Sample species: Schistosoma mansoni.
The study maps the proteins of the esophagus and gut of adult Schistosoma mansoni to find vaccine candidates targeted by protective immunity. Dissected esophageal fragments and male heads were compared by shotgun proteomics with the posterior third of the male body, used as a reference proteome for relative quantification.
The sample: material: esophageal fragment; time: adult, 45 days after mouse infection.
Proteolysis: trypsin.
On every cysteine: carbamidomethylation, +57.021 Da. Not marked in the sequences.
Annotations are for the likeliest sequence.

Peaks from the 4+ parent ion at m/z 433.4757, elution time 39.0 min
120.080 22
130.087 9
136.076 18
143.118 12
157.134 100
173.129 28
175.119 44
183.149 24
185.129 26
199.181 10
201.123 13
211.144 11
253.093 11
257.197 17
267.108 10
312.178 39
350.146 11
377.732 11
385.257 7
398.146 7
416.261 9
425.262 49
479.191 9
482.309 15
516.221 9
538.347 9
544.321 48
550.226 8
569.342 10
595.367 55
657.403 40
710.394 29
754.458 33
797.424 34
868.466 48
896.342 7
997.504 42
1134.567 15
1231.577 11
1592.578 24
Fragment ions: 157.134: a2; 173.129: internal LS-CO; 175.119: y1; 185.129: b2; 201.123: internal LS; 253.093: internal DH; 267.108: internal HE; 312.178: y2; 350.146: internal PDH; 425.262: y3; 479.191: internal PDHE; 538.347: y4; 550.226: internal PDHEA; 595.367: y5; 710.394: y6; 797.424: y7; 868.466: y8; 997.504: y9; 1134.567: y10; 1231.577: y11-H2O
Candidate sequences:
- ALLSPDHEASN(deam)GLIHR	very high, 99%
Elemental formula: C74H119N23O25
Theoretical neutral mass: 1729.8747 Da
Mass error: -0.6 ppm
Cleavages seen: 11 of 15
Protein match: Transforming growth factor-beta-induced protein ig-h3 (A0A3Q0KT37)
Precursor neutral mass: 1729.874 Da